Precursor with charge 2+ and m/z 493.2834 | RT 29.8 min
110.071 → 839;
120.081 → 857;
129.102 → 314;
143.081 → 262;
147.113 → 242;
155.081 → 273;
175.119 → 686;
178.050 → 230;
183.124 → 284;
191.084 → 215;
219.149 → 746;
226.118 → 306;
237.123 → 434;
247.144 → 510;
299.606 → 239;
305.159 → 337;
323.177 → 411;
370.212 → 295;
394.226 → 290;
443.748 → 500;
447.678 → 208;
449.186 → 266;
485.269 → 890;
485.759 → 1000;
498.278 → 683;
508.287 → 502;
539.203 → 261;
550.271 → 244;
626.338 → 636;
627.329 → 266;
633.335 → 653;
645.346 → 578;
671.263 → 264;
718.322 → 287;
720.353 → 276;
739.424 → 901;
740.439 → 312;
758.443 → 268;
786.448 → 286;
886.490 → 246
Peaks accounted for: y1 175.119; y4 498.278; y5 626.338; y6 739.424; y6++ 370.212; y7 886.490; y7++ 443.748; b2 247.144; y5-NH3++ 305.159; a2 219.149; imm H 110.071; imm F 120.081
First choice: VFLQHVSR
How sure: almost certain, 99%
Competing matches: none
Modified residues: none
Monoisotopic mass: 984.5505 Da
Precursor mass error: +1.8 ppm
Explained intensity: 42%
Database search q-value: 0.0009
Precursor neutral mass: 984.552 Da
Residues the ladder does not order: H5-S7

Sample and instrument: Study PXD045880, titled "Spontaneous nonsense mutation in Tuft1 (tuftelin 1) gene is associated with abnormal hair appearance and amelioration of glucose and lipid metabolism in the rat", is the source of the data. The sample material stems from Rattus norvegicus. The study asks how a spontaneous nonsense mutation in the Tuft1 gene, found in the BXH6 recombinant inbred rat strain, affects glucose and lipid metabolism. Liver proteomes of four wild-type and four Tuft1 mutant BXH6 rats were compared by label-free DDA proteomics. The sample: strain: BXH6 recombinant inbred; material: liver; genotype: wild type. Digestion of the proteins employed trypsin. Mass spectrometer: Orbitrap Exploris 480. Fragmentation method: HCD.